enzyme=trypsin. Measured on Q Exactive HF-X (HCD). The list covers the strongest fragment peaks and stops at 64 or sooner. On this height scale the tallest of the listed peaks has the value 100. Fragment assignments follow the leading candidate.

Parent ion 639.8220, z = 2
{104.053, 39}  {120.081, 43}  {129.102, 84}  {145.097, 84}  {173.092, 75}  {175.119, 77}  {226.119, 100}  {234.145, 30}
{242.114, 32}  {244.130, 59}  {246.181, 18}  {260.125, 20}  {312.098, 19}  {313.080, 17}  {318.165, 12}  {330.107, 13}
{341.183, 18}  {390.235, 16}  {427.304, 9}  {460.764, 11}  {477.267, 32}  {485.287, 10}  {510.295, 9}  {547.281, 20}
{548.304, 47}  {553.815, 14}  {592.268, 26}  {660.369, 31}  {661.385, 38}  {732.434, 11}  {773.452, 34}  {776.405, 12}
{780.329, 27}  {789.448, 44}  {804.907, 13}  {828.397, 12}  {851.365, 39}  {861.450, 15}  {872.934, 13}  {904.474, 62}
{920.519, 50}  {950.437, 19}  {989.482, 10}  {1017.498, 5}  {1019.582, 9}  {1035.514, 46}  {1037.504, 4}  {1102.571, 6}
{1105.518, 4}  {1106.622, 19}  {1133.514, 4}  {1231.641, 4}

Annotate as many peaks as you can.
* 234.145 = y2 +SK
* 390.235 = y4 +GV
* 477.267 = y5 +S
* 548.304 = y6 +A
* 661.385 = y7 +I
* 789.448 = y9 +GA
* 904.474 = y10 +D
* 1035.514 = y11 +M
* 244.130 = b3 +GSV
* 129.102 = y1-H2O
* 1017.498 = y11-H2O
* 226.119 = b3-H2O
* 104.053 = immonium M

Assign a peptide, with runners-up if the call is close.
GSVMDGAIASGVSK
Confidence: secure
Apparently also in the isolation window: TASVFLLEKDR, 2+, precursor 639.86. Ions: b2 173.092, y1 175.119, b3 260.125, y4 547.281, y5 660.369, b7 732.434, y6 773.452, y7 920.519, y8 1019.582, y9 1106.622